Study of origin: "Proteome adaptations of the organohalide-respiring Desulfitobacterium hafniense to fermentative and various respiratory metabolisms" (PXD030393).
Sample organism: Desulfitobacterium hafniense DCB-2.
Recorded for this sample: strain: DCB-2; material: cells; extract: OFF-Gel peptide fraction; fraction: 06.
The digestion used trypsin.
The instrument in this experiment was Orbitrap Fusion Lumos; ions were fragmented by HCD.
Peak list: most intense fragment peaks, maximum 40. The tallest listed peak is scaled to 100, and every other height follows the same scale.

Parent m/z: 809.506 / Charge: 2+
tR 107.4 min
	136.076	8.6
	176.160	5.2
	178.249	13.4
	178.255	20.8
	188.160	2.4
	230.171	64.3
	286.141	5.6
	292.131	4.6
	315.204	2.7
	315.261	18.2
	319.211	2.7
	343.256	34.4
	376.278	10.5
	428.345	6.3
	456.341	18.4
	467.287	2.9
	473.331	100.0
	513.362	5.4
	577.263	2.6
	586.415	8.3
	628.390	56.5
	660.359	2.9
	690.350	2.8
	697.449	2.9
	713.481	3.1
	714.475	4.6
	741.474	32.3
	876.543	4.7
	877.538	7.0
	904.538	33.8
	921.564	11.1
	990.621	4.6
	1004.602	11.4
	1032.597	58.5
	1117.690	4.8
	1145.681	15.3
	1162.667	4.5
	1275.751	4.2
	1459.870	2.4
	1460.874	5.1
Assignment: (+229.16)-LIGDLYQIPK(+229.16)
Confidence in the match: secure, 99%
Theoretical neutral mass: 1616.9907 Da
Share of listed intensity explained: 87%
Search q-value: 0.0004
From protein: ABC transporter related (Dhaf_2557, B8FV75)
Protein positions: 101-110
Species: Desulfitobacterium hafniense
Order not shown by the fragments: none
Assigned peaks:
mz,ion
473.331,y2
230.171,whole tag
1032.597,b7
628.390,b4
343.256,b1
904.538,b6
741.474,b5
456.341,b2
315.261,a1
1145.681,b8
1004.602,a7
376.278,y1
136.076,imm. Y
586.415,y3
877.538,y5
428.345,a2
286.141,IGD internal
513.362,b3
1117.690,a8
876.543,a6
292.131,YQ internal
990.621,y6
714.475,y4
1162.667,y8
1275.751,y9
713.481,a5
697.449,y4-NH3